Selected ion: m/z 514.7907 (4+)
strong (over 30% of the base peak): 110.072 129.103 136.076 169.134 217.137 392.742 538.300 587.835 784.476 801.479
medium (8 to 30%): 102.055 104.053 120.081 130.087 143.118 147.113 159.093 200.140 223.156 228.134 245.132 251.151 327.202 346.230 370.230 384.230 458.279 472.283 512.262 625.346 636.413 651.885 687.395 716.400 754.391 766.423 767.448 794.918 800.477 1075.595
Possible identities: {"HIFNLEKVPGRVIENYK": "fairly high, 90%"}
Elemental formula: C95H150N26O25; Calculated mass: 2055.1265 Da; Share of listed intensity explained: 54%; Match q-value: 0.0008; Species: Methanococcus maripaludis; Measured neutral mass: 2055.134 Da; Order taken from the database: H1-I2, F3-N4, P9-Y16
Labelled peaks:
102.055 imm E
110.072 imm H
120.081 imm F
129.103 y(1)-H2O
130.087 y(1)-NH3
136.076 imm Y
147.113 y(1)
200.140 int(NL-CO)
223.156 a(2)
228.134 int(NL)
251.151 b(2)
512.262 b(4)
538.300 y(9)++
587.835 y(10)++
625.346 b(5)
651.885 y(11)++
687.395 b(12)-NH3++
716.400 y(12)++
754.391 b(6)
1075.595 y(9)

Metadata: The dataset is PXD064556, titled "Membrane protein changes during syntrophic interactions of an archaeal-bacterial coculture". Species in the dataset: Nitratidesulfovibrio vulgaris str. Hildenborough and Methanococcus maripaludis S2. Experimental condition: treatment: monoculture; material: whole cells; medium: CCMA medium, anaerobic, 37 °C; time: stationary phase. Protease used: trypsin. Fragmentation by HCD; spectra measured on Orbitrap Exploris 480.